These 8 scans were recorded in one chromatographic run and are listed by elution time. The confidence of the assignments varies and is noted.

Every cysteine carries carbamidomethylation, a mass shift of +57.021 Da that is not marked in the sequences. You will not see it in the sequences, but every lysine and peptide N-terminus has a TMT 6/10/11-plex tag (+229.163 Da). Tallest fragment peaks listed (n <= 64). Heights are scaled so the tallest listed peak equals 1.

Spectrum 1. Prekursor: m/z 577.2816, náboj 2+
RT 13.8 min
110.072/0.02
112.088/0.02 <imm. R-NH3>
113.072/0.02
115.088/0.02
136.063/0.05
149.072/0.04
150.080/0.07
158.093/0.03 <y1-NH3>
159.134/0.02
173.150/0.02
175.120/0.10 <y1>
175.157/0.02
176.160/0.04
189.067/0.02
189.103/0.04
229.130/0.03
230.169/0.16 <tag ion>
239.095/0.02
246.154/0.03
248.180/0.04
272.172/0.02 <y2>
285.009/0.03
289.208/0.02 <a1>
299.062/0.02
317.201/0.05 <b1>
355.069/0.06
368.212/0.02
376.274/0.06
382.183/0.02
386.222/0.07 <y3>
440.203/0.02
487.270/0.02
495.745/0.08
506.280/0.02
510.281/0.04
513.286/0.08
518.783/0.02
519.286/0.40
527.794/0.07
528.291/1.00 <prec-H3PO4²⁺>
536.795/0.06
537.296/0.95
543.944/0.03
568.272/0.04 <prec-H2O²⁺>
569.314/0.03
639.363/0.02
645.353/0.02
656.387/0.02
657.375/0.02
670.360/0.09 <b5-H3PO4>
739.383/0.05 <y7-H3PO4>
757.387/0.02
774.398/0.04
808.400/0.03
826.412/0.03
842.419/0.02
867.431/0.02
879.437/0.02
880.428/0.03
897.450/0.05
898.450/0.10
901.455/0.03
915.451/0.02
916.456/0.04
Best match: SLGS(+79.97)NNPR (0.35)
Observed mass: 1152.549 Da

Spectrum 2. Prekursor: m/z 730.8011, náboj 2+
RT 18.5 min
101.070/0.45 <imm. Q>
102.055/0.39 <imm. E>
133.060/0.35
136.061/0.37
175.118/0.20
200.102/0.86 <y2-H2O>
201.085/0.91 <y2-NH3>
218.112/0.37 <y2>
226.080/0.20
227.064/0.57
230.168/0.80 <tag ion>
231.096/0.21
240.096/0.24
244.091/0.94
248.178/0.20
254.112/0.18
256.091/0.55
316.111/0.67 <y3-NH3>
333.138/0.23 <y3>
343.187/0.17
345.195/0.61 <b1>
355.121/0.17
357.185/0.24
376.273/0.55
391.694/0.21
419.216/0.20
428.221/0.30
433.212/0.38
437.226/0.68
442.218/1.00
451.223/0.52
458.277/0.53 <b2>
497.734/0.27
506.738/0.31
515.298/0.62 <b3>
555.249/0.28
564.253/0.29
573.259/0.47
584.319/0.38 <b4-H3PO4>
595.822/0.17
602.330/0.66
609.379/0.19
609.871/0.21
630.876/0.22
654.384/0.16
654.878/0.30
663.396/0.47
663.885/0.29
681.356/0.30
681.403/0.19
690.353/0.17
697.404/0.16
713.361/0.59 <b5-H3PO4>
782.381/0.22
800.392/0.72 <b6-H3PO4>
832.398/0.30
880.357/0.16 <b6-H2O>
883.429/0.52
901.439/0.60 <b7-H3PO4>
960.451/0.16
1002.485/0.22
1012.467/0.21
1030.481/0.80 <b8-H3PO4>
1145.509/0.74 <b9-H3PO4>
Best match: DIGS(+79.97)ESTEDQA (0.60); or DIGSES(+79.97)TEDQA (0.35)
Observed mass: 1459.588 Da

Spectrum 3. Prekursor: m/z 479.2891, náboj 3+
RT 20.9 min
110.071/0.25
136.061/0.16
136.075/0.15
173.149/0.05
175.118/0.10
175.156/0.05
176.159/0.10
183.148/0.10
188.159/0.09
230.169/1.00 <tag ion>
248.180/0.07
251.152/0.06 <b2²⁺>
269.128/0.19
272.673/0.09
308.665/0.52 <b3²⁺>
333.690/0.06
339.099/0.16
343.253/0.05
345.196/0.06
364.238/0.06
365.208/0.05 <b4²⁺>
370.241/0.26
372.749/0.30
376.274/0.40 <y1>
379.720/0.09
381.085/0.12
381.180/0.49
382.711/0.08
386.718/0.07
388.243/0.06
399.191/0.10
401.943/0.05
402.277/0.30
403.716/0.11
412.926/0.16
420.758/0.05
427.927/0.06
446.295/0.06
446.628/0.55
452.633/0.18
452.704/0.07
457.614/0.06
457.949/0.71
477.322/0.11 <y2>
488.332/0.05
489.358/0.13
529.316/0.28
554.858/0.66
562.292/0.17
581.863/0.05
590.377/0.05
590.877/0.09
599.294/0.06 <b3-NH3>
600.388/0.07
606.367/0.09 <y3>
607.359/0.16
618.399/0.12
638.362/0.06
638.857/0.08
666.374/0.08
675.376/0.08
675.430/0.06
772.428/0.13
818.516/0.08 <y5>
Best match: RDDIVETK selected as M+2 (0.70)
Observed mass: 1434.845 Da (M+2 peak)

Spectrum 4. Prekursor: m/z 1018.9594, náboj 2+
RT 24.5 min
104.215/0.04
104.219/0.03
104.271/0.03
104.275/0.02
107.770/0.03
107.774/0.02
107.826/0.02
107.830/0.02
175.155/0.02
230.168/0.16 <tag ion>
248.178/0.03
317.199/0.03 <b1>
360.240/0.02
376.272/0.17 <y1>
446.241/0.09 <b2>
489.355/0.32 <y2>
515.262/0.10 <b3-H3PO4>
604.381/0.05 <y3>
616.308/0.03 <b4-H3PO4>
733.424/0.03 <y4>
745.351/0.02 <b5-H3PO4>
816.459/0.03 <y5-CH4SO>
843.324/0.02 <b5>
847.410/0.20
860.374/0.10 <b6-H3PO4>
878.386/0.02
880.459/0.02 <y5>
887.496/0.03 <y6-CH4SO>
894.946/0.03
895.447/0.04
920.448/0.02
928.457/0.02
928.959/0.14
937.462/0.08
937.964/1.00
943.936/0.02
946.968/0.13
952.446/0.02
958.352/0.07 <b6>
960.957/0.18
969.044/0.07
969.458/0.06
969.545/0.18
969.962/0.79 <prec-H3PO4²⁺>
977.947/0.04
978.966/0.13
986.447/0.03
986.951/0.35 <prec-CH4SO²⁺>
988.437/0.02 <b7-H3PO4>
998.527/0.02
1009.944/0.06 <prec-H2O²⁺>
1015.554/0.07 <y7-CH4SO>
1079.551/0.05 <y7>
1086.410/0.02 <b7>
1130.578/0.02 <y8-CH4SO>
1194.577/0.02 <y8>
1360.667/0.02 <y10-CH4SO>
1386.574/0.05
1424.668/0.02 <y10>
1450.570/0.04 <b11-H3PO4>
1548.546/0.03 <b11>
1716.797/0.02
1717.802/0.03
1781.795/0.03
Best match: SES(+79.97)TEDQAM(+15.99)EDIK (0.98)
Calculated monoisotopic mass: 2035.9063 Da | Error: -1.0 ppm | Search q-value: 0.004 | Observed mass: 2035.904 Da

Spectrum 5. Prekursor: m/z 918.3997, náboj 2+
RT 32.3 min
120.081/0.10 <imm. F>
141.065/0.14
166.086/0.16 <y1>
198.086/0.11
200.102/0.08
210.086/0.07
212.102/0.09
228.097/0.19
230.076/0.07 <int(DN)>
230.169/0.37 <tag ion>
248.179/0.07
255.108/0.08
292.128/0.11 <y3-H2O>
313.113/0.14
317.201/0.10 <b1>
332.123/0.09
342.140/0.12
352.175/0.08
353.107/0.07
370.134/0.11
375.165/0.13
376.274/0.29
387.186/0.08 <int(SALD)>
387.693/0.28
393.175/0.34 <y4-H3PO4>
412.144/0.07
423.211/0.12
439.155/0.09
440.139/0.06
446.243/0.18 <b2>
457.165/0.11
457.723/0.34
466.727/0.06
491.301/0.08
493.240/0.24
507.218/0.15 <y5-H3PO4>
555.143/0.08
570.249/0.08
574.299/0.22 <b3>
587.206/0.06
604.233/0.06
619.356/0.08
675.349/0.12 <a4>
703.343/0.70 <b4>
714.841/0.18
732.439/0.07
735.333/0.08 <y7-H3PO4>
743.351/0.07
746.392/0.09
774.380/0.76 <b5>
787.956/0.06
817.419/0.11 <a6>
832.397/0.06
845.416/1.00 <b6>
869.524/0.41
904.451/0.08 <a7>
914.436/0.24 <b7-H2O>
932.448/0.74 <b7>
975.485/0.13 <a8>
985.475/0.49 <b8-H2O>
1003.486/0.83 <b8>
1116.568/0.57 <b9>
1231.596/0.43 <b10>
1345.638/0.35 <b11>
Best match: SEQEAASALDNT(+79.97)GSF (0.90); or SEQEAASALDNTGS(+79.97)F (0.05)
Calculated monoisotopic mass: 1834.7825 Da | Error: +1.3 ppm | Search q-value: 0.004 | Observed mass: 1834.785 Da

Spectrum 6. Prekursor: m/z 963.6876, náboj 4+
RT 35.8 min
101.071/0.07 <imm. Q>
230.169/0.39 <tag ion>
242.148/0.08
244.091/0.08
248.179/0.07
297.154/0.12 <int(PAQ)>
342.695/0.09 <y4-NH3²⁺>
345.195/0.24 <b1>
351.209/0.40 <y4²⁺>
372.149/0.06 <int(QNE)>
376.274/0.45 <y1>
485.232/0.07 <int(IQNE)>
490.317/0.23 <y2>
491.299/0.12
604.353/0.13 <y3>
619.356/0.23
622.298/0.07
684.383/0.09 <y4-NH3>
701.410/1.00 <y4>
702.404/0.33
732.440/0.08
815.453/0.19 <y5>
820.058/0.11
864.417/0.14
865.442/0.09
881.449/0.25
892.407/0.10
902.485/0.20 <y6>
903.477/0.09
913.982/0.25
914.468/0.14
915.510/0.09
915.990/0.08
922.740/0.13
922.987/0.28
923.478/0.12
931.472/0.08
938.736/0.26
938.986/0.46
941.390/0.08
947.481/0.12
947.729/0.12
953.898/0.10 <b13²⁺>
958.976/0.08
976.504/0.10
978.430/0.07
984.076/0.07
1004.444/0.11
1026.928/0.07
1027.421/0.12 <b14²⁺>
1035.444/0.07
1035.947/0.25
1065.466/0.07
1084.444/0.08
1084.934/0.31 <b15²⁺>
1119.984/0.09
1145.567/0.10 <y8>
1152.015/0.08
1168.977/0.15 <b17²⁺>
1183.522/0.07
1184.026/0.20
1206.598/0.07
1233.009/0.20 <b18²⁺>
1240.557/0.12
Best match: N(+0.98)NY(+79.97)VNDDEEFTRVM(+15.99)DPAQIQNESNPNNK selected as M+1 (0.80); or NN(+0.98)Y(+79.97)VNDDEEFTRVM(+15.99)DPAQIQNESNPNNK selected as M+1 (0.05); or NNY(+79.97)VN(+0.98)DDEEFTRVM(+15.99)DPAQIQNESNPNNK selected as M+1 (0.05)
Observed mass: 3850.721 Da (M+1 peak)

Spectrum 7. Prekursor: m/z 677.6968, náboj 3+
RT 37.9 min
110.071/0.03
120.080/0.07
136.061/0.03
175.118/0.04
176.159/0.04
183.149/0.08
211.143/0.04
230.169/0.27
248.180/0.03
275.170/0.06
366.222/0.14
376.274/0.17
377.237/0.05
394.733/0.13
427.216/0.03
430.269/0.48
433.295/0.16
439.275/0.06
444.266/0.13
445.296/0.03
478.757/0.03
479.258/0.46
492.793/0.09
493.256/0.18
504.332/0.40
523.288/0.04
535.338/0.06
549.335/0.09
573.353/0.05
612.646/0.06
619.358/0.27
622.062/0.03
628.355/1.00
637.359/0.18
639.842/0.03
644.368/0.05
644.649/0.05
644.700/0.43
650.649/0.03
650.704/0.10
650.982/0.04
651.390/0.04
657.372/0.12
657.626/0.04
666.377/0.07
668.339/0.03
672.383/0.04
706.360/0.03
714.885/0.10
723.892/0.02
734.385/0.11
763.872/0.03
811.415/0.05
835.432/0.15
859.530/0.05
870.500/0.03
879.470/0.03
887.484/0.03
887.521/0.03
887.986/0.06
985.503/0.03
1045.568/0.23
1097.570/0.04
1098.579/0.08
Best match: none found
Observed mass: 2030.069 Da

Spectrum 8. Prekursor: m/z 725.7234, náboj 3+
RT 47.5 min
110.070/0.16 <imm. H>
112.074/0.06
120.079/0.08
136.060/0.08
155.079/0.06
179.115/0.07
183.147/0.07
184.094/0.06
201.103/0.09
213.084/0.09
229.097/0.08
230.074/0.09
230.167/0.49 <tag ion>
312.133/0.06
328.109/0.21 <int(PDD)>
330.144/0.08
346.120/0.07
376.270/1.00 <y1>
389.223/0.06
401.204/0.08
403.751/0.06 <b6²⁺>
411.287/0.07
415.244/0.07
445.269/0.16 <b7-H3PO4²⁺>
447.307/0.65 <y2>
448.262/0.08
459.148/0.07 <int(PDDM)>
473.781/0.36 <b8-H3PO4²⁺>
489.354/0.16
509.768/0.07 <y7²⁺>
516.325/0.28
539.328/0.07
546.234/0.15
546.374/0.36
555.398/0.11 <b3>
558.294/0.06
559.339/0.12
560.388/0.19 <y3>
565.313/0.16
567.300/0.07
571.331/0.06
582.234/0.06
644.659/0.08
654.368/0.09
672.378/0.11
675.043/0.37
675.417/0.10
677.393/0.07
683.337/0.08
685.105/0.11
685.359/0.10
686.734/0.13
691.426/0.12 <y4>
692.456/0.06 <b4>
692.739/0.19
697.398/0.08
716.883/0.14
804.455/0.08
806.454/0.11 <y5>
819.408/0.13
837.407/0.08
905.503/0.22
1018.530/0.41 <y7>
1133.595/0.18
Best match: LVLHGGT(+79.97)GIPDDMIAK (0.99)
Calculated monoisotopic mass: 2174.1576 Da | Error: -4.2 ppm | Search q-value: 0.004 | Observed mass: 2174.148 Da

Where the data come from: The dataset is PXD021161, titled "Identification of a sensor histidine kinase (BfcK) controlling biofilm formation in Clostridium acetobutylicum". The sample was prepared from Clostridium acetobutylicum. Proteins were proteolysed with trypsin. Spectra were recorded on Q Exactive using HCD fragmentation.